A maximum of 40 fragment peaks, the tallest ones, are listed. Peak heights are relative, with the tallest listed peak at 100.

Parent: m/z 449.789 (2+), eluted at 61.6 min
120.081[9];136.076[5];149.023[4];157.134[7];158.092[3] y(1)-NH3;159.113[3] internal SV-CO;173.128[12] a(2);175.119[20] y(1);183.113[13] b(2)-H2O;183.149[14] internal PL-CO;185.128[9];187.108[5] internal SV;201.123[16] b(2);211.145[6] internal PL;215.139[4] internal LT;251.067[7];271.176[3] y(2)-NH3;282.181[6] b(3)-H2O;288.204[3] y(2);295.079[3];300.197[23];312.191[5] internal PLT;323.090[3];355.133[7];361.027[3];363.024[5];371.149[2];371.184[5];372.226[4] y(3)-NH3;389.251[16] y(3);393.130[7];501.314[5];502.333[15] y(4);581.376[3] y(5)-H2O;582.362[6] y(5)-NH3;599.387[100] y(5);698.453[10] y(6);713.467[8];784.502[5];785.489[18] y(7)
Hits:
1. LSVPLTLR, confident, 99%
Mods: none; Molecular formula: C41H75N11O11; Theoretical neutral mass: 897.5648 Da; Bond coverage: 7 of 7; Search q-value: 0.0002; Source protein: Cryptochrome DASH (PTSG_10097, F2UPH2); Neutral mass: 897.563 Da

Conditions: The peptides result from digestion with trypsin.